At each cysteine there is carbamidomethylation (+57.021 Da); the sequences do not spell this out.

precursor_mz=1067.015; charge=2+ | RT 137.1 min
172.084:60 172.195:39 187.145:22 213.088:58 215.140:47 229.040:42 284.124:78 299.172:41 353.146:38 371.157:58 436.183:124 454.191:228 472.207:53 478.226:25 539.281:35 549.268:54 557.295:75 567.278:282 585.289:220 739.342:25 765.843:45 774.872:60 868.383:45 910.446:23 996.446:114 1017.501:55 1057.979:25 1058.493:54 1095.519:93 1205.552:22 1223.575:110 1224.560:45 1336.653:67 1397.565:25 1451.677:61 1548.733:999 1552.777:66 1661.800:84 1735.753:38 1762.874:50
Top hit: DPASTLPDIQVQENFSESR - high
Mods: none | Bonds covered: 13 of 18 | Source protein: Protein AMBP (Ambp, Q07456) | Residues: 20-38 | Protein's organism: Mus musculus | Precursor neutral mass: 2132.015 Da | Specificity: one end was not made by the enzyme | Order not fixed by the main ion series: D1-P2, N14-F15, S16-R19
Annotated peaks:
  1548.733 y13
  567.278 b6-H2O
  454.191 b5-H2O
  585.289 b6
  996.446 y8
  1223.575 y10
  1095.519 y9
  1661.800 y14
  284.124 b3
  557.295 a6
  1336.653 y11
  1451.677 y12
  774.872 y13++
  371.157 b4
  213.088 b2
  1058.493 parent-NH3++
  472.207 b5
  1762.874 y15
  215.140 internal TL
  868.383 y7
  353.146 b4-H2O
  478.226 y4
  739.342 y6
  910.446 b9
  1205.552 y10-H2O
  187.145 internal TL-CO

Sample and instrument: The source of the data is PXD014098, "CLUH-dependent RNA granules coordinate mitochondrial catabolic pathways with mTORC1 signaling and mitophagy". organism=Mus musculus. Conditions of this sample: material: primary hepatocytes; genotype: liver-specific Cluh knockout. Protease: trypsin. Instrument: Q Exactive (fragmentation by HCD).